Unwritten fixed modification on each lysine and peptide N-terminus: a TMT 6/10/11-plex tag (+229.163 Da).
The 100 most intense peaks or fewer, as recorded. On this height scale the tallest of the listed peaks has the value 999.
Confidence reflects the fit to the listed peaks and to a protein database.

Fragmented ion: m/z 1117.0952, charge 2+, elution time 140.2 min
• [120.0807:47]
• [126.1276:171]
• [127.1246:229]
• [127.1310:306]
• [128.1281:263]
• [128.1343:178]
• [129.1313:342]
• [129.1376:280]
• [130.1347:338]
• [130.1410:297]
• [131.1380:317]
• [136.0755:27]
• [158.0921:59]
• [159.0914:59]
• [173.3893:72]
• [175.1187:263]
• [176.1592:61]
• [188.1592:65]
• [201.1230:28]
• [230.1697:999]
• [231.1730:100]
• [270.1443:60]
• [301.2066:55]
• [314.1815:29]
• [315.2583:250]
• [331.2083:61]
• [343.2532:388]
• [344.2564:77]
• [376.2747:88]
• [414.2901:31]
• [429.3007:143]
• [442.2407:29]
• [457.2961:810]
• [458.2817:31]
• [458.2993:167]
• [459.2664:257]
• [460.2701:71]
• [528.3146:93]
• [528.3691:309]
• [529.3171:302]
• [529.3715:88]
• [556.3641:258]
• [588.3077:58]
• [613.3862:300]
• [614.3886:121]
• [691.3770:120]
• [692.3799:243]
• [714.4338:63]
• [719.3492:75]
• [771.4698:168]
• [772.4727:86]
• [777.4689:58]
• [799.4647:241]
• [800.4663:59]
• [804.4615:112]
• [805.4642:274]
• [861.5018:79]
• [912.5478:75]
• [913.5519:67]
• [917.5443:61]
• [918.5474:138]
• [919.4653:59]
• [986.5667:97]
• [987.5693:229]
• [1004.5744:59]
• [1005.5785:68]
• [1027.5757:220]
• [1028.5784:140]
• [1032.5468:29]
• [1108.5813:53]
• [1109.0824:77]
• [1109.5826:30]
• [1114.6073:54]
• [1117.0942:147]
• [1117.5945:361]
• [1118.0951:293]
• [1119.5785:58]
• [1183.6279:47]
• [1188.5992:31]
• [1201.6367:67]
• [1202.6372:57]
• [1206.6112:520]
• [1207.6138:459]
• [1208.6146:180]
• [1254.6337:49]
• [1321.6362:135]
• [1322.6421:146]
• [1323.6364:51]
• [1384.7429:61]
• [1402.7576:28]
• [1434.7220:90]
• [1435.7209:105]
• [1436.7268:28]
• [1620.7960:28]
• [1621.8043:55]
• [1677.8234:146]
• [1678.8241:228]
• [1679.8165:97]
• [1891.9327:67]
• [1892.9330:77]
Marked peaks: 175.1187 is y(1); 331.2083 is y(3); 459.2664 is y(4); 588.3077 is y(5); 719.3492 is y(6); 919.4653 is y(8); 1032.5468 is y(9); 1119.5785 is y(10); 1206.6112 is y(11); 1321.6362 is y(12); 1434.7220 is y(13); 1620.7960 is y(14); 1677.8234 is y(15); 343.2532 is b(1); 457.2961 is b(2); 556.3641 is b(3); 613.3862 is b(4); 799.4647 is b(5); 912.5478 is b(6); 1027.5757 is b(7); 1114.6073 is b(8); 1201.6367 is b(9); 158.0921 is y(1)-NH3; 314.1815 is y(3)-NH3; 442.2407 is y(4)-NH3; 1188.5992 is y(11)-H2O; 1183.6279 is b(9)-H2O; 315.2583 is a(1); 429.3007 is a(2); 528.3691 is a(3); 771.4698 is a(5); 1108.5813 is precursor-NH3^2; 1117.0942 is precursor^2; 201.1230 is internal-SL; 159.0914 is W immonium; 230.1697 is cleaved tag; 126.1276 is reporter ion; 127.1246 is reporter ion; 127.1310 is reporter ion; 128.1281 is reporter ion; 128.1343 is reporter ion; 129.1313 is reporter ion; 129.1376 is reporter ion; 130.1347 is reporter ion; 130.1410 is reporter ion; 131.1380 is reporter ion; 231.1730 is cleaved tag 13C; 344.2564 is b(1) 13C; 458.2993 is b(2) 13C; 460.2701 is y(4) 13C; 529.3715 is a(3) 13C; 614.3886 is b(4) 13C; 772.4727 is a(5) 13C; 800.4663 is b(5) 13C; 913.5519 is b(6) 13C; 1028.5784 is b(7) 13C; 1109.0824 is precursor-NH3^2 13C; 1109.5826 is precursor-NH3^2 13C2; 1117.5945 is precursor^2 13C; 1118.0951 is precursor^2 13C2; 1202.6372 is b(9) 13C; 1207.6138 is y(11) 13C; 1208.6146 is y(11) 13C2; 1322.6421 is y(12) 13C; 1323.6364 is y(12) 13C2; 1435.7209 is y(13) 13C; 1436.7268 is y(13) 13C2; 1621.8043 is y(14) 13C; 1678.8241 is y(15) 13C; 1679.8165 is y(15) 13C2
Possible identities:
  LNVGWLDSSLSIMEQGVR 99%
Molecular formula: C95[13C]4H162N25[15N]O30S | Precursor mass error: -0.8 ppm | Explained intensity: 82% | Backbone bonds with an ion: 15 of 17 | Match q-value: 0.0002 | From protein: Unc-112-related protein (Fit1, Q9VZI3) | Protein positions: 270-287 | Protein's organism: Drosophila melanogaster | Measured neutral mass: 2232.176 Da

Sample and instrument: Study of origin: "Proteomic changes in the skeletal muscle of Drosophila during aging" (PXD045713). In terms of species, the sample is from Drosophila melanogaster. Sample details: run type: fraction series; strain: w1118; material: thorax (skeletal muscle), male; mixed conditions: age 1 week and 8 weeks; fraction: 8. Digestion of the proteins employed trypsin. Measured on Orbitrap Fusion (HCD).